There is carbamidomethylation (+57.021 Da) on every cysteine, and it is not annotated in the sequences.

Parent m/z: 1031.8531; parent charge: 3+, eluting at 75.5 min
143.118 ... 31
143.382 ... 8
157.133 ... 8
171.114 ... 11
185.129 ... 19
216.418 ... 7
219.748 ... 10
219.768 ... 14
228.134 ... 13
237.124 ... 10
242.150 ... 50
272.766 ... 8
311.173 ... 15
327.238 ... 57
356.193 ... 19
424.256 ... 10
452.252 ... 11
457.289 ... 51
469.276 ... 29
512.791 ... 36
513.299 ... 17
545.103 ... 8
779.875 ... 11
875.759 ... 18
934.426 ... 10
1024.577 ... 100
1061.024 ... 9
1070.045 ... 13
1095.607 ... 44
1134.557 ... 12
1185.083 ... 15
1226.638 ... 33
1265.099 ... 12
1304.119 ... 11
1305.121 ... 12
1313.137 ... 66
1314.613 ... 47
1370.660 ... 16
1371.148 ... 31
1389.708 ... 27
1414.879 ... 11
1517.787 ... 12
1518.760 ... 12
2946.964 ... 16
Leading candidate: LAGINPCTETFTGTLQYMAPEIIDKGPR (confidence 90%)
Mods: only the fixed ones | Precursor error: +2.1 ppm | Bonds covered: 9 of 27 | Protein: Mitogen-activated protein kinase kinase kinase 5 (MAP3K5, Q99683) | Precursor neutral mass: 3092.537 Da
Fragment annotation: 457.289 [y4]; 1024.577 [y9]; 512.791 [y9++]; 1095.607 [y10]; 1226.638 [y11]; 1389.708 [y12]; 1517.787 [y13]; 1313.137 [y23++]; 185.129 [b2]; 242.150 [b3]; 469.276 [b5]; 1061.024 [y19-NH3++]; 1304.119 [y23-H2O++]; 452.252 [b5-NH3]; 157.133 [a2]; 143.118 [internal-GI-CO]; 171.114 [internal-GI]; 228.134 [internal-IN]; 356.193 [internal-AGIN]

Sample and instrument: Species: Homo sapiens. Sample details: tag: TAP. Protease: trypsin. Fragmentation = HCD.